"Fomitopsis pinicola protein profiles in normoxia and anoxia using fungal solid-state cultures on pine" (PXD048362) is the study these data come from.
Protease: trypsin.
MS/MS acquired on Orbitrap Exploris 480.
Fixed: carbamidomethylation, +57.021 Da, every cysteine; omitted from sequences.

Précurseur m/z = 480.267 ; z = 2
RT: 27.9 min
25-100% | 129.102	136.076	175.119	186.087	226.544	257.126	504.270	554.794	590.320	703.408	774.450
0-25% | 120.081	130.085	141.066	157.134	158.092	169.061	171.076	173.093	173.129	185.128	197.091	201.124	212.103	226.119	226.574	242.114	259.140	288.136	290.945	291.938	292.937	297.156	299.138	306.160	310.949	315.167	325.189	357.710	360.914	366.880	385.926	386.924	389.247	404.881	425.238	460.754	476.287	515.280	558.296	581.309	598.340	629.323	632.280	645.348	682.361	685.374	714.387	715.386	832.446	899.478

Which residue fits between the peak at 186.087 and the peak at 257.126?
A gap of 71.039 fits alanine (A), residue mass 71.037.

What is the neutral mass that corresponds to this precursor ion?
Result 958.519 Da; calc: (m/z − 1.00728) × 2.

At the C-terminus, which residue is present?
Arginine, symbol R.

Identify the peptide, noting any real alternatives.
1. ANALNSLTR (prob. 99%)

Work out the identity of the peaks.
175.119 y1 +R, 389.247 y3 +LT, 476.287 y4 +S, 590.320 y5 +N, 703.408 y6 +L, 774.450 y7 +A, 186.087 b2 +AN, 257.126 b3 +A, 259.140 y2-NH3, 169.061 b2-NH3, 158.092 a2, 297.156 LNS-H2O internal, 315.167 LNS internal